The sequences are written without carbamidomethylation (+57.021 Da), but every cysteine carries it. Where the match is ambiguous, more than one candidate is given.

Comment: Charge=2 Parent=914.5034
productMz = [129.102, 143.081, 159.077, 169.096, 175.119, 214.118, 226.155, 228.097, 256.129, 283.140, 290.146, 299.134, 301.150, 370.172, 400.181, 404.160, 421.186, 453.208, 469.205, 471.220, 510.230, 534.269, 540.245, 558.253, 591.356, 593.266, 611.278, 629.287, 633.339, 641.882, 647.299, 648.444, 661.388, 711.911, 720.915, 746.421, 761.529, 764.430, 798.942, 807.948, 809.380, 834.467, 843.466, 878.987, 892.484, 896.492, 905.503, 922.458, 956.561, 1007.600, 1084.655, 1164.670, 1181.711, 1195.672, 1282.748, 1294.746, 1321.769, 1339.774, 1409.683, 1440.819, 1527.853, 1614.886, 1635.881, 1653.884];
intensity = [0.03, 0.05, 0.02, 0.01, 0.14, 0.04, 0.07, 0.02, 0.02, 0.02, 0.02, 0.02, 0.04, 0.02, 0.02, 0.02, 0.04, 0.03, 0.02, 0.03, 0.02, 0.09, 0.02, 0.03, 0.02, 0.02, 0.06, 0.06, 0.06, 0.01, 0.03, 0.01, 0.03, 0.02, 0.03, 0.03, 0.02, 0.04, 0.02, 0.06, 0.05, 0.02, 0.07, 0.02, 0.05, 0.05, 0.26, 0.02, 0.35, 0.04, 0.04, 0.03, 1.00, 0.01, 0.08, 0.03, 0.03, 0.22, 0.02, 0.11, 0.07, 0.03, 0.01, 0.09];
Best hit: AAASSTGTPKPLLVIMDR (confidence 99%)
Precursor mass error: -0.1 ppm | Cleavages seen: 16 of 17 | Protein's organism: Sordaria macrospora | Precursor neutral mass: 1826.992 Da | Stretches of unproven order: P11-L12
Annotated peaks:
- 1181.71: y10
- 956.56: y8
- 905.50: p-H2O^2
- 1339.77: y12
- 175.12: y1
- 1440.82: y13
- 1653.88: b17
- 534.27: y4
- 1282.75: y11
- 1527.85: y14
- 843.47: y16^2
- 226.16: int(PK)
- 807.95: y15^2
- 629.29: b8-H2O
- 633.34: y5
- 143.08: b2
- 214.12: b3
- 1084.66: y9
- 301.15: b4
- 421.19: y3
- 764.43: y14^2
- 746.42: y6
- 647.30: b8
- 720.92: y13^2
- 1614.89: y15
- 1164.67: y10-NH3
- 471.22: b6-H2O
- 1294.75: b14
- 1321.77: y12-H2O
- 661.39: y12-H2O^2
- 283.14: b4-H2O
- 798.94: y15-H2O^2
- 370.17: b5-H2O
- 834.47: y16-H2O^2
- 591.36: y10^2
- 256.13: int(GTP)
- 711.91: y13-H2O^2
- 404.16: y3-NH3
- 159.08: int(AS)
- 290.15: y2
- 878.99: y17^2
- 648.44: int(PKPLLV)
- 641.88: y11^2
- 1195.67: b13
- 1635.88: b17-H2O

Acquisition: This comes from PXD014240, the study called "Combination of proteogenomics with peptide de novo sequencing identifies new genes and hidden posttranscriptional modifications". Origin (species): Sordaria macrospora. Experimental condition: strain: R19027 (wild type); genotype: wild type; genome: PRJNA391581; material: mycelium; time: 7 days; medium: BMM liquid medium; method: trypsin digestion, pH 8. The proteins had been digested by trypsin.